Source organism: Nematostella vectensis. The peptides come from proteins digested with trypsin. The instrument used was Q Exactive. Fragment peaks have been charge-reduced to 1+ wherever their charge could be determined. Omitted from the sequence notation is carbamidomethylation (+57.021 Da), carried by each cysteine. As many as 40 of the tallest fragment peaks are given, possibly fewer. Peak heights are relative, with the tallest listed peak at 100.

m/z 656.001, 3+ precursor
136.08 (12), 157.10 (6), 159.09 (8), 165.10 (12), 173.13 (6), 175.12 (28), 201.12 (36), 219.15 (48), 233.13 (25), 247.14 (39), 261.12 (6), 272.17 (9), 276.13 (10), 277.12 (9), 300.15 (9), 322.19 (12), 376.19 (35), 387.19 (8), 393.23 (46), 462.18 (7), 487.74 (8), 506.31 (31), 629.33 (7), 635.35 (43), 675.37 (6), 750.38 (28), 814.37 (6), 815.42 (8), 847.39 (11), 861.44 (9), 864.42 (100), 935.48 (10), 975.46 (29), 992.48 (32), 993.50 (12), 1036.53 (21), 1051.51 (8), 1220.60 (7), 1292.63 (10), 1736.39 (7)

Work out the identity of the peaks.
internal SL-CO (173.13); y1 (175.12); internal SL (201.12); a2 (219.15); b2 (247.14); internal FE (277.12); internal LAD (300.15); y2 (322.19); b3 (376.19); internal SLAD (387.19); y3 (393.23); y8-H2O 2+ (487.74); y4 (506.31); y5 (635.35); b6 (675.37); y6 (750.38); y7-NH3 (847.39); b8 (861.44); y7 (864.42); y8-NH3 (975.46); y8 (992.48); y10 (1220.60)

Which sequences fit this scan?
VFEVSLADLQNDEIAFR (prob. 0.99)